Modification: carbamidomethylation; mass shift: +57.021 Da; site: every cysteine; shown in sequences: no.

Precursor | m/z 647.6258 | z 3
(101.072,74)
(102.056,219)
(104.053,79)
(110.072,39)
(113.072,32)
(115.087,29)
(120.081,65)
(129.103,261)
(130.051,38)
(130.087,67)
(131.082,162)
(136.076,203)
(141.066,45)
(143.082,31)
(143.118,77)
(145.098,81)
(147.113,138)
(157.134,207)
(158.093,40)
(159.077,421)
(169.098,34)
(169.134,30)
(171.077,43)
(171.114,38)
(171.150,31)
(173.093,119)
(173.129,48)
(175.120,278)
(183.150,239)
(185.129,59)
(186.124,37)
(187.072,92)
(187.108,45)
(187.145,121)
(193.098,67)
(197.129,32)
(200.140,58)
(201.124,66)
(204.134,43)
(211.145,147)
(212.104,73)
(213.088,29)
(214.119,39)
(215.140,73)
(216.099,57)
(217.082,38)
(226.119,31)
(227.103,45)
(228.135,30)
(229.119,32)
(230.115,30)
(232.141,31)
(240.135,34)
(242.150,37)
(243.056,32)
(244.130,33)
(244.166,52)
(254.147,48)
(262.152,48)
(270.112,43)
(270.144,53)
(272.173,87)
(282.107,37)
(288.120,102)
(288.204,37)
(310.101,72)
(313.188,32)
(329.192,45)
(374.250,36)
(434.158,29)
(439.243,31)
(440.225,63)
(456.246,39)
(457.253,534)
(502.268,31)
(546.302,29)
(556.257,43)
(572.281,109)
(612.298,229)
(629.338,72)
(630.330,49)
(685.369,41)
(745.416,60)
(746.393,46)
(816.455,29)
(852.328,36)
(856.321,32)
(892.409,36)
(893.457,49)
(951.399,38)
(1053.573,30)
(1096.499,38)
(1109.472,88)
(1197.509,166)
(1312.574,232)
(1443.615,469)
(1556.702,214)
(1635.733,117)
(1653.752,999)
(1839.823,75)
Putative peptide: TGEPLMSESTSNIDQGPR plus a sodium ion in place of a proton (+21.982 Da), site not determined
ID confidence: highly likely
Protein: Bromodomain adjacent to zinc finger domain protein 1A (BAZ1A, Q9NRL2)
Position in protein: 859-876
Protein's organism: Homo sapiens
Identified fragments:
ion	m/z
y15	1653.752
y4	457.253
y13	1443.615
b2	159.077
y1	175.120
internal PL-CO	183.150
y12	1312.574
E immonium	102.056
y14	1556.702
a2	131.082
internal PL	211.145
y15-H2O	1635.733
y5	572.281
b3	288.120
internal GE	187.072
y2	272.173
M immonium	104.053
y17	1839.823
Q immonium	101.072
internal ID-CO	201.124
y4-NH3	440.225
internal NI-CO	200.140
internal EP	227.103
y3	329.192
b2-H2O	141.066
b3-H2O	270.112
y6	685.369
y1-NH3	158.093
internal ID	229.119
y4-H2O	439.243
internal NI	228.135

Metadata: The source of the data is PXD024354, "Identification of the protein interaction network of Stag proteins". Origin (species): Homo sapiens. The study maps chromatin-bound STAG1 (SA1) interaction partners in HCT116 cells with and without acute auxin-induced RAD21 (cohesin) degradation. SA1 immunoprecipitations from untreated, auxin-treated, control siRNA and SA1 siRNA cells, plus IgG mock pulldowns, were compared by label-free quantification in three biological replicates. Conditions of this sample: strain: HCT116 RAD21-mAID-mClover OsTIR1; material: chromatin-bound protein immunoprecipitate. Digested with trypsin. Mass spectrometer used: Q Exactive. Fragment m/z values are singly charged equivalents where a charge could be assigned, and as recorded otherwise.